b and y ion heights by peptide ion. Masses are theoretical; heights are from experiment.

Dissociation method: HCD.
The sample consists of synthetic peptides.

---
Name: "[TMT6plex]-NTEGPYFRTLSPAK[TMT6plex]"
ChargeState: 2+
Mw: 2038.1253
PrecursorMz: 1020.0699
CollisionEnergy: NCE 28
mz: [344.213,376.276,445.261,447.313,501.319,544.366,574.303,597.809,631.325,631.398,656.385,704.911,733.422,744.482,748.391,797.943,845.529,848.467,891.441,1001.630,1038.509,1148.699,1295.658,1311.762,1408.815,1465.836,1495.774,1594.879,1695.927]
intensity: [340,1000,190,40,20,570,510,30,100,220,20,90,970,100,50,50,240,90,90,80,70,60,80,90,180,320,150,90,80]
label: ["b1","y1","b2","y2","y7^2","y3","b3","b8^2","b4","y4","y9^2","y10^2","y11^2","y5","b11^2","y12^2","y6","y13^2","b6","y7","b7","y8","b9","y9","y10","y11","b11","y12","y13"]

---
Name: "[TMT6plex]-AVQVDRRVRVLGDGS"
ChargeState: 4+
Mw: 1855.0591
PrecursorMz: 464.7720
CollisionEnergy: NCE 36
mz: [106.050,163.071,301.207,352.215,372.220,400.276,437.272,443.585,449.769,470.295,507.989,519.294,526.997,528.334,557.826,565.339,577.354,584.346,627.403,742.430,802.442]
intensity: [942,289,442,115,769,423,135,19,173,38,38,58,500,327,58,481,38,481,58,1000,38]
label: ["y1","y2","b1","b7^3","y10^3","b2","b9^3","y12^3","b6^2","b10^3","b11^3","y14^3","b12^3","b3","y10^2","b13^3","b8^2","b14^3","b4","b5","y8"]

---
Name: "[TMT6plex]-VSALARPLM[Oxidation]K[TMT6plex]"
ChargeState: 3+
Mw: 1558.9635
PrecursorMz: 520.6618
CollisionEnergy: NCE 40
mz: [318.701,329.239,367.228,376.276,414.269,416.271,462.795,487.308,519.337,523.311,592.855,600.392,616.373,636.395,671.429,733.448,827.530,924.583]
intensity: [21,258,62,278,474,155,21,495,31,72,10,516,41,62,1000,52,21,10]
label: ["y3^2","b1","y4^2","y1","b6^2","b2","b7^2","b3","b8^2","y2","b9^2","b4","y9^2","y3","b5","y4","b6","b7"]

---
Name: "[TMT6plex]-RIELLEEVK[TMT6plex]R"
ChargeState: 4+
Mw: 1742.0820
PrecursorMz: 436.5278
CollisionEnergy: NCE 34
mz: [175.119,193.639,250.181,266.692,314.703,316.226,371.245,380.748,427.787,445.269,492.308,501.811,523.664,556.829,558.353,606.363,622.874,679.416,741.482,854.566,983.609,1112.651]
intensity: [650,180,10,20,470,540,160,440,360,740,840,930,1000,930,670,150,170,160,50,40,40,50]
label: ["y1","b1^2","b2^2","y2^2","b3^2","y3^2","b4^2","y4^2","b5^2","y5^2","b6^2","y6^2","b9^3","b7^2","y7^2","b8^2","y8^2","y9^2","b4","b5","b6","b7"]

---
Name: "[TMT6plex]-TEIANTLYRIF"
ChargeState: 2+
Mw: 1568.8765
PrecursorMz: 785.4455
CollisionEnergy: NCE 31
mz: [166.086,279.170,331.218,435.271,460.260,573.345,598.335,644.382,646.364,702.906,711.419,758.425,812.466,859.472,926.509,972.556,997.547,1110.631,1135.620,1239.673]
intensity: [40,30,170,50,340,190,70,160,1000,330,70,310,50,260,90,270,270,270,110,210]
label: ["y1","y2","b1","y3","b2","b3","y4","b4","b9^2","b10^2","y5","b5","y6","b6","y7","b7","y8","y9","b8","y10"]

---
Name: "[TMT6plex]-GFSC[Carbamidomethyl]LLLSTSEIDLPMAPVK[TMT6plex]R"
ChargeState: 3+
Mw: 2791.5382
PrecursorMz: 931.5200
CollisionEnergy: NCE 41
mz: [175.119,287.192,364.753,400.271,434.260,514.318,521.292,532.377,570.860,631.445,681.323,728.498,794.407,799.535,907.491,930.576,1020.575,1027.628,1107.607,1140.712,1255.739,1295.687,1368.823,1424.729,1497.866,1584.898,1652.840,1772.978]
intensity: [150,80,30,40,100,290,130,30,200,20,680,220,1000,110,870,100,270,670,110,250,130,20,50,40,20,20,30,20]
label: ["y1","b1","y4^2","y5^2","b2","y7^2","b3","y2","y8^2","y3","b4","y4","b5","y5","b6","y6","b7","y7","b8","y8","y9","b10","y10","b11","y11","y12","b13","y14"]

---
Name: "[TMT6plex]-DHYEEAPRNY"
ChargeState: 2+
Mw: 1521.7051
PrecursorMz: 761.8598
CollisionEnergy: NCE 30
mz: [296.124,345.197,452.206,482.256,487.724,549.278,589.765,614.301,620.315,645.319,671.323,749.358,774.362,878.400,903.405,974.442,1041.464,1178.522]
intensity: [30,1000,90,310,120,270,110,460,610,160,300,300,330,200,480,430,220,560]
label: ["y2","b1","b5^2","b2","b6^2","y4","y9^2","b8^2","y5","b3","b9^2","y6","b4","y7","b5","b6","y8","y9"]

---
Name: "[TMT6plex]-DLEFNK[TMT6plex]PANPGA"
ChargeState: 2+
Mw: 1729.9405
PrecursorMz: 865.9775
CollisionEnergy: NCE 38
mz: [244.129,345.197,358.172,458.281,526.262,587.324,603.350,651.877,687.395,734.392,744.417,792.943,821.454,848.435,883.520,1144.631,1205.693,1302.746]
intensity: [400,1000,80,300,60,650,750,130,260,240,680,20,50,350,50,50,80,30]
label: ["y3","b1","y4","b2","y6","b3","b6^2","b7^2","b8^2","b4","b9^2","b10^2","b11^2","b5","y7","y9","b6","b7"]

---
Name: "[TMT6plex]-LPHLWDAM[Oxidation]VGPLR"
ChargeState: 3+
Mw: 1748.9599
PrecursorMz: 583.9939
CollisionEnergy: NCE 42
mz: [175.119,271.176,289.187,343.254,345.729,385.256,438.768,440.307,442.277,496.282,531.800,541.346,577.366,605.318,688.381,690.450,759.418,874.445,991.556,1060.524]
intensity: [170,10,630,1000,100,50,30,490,200,230,120,180,690,20,20,100,50,60,10,30]
label: ["y1","y5^2","b3^2","b1","b4^2","y3","b5^2","b2","y4","b6^2","b7^2","y5","b3","b8^2","y6","b4","y7","y8","b6","y9"]

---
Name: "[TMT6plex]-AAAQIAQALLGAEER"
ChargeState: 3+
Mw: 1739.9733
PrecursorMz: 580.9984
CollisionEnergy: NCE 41
mz: [175.119,301.207,304.162,372.244,433.204,443.282,504.241,561.263,571.340,674.347,684.424,755.461,787.431,858.468,883.520,954.557,986.527,1057.564]
intensity: [170,40,150,100,30,260,50,350,1000,210,260,210,140,130,50,30,100,30]
label: ["y1","b1","y2","b2","y3","b3","y4","y5","b4","y6","b5","b6","y7","y8","b7","b8","y9","y10"]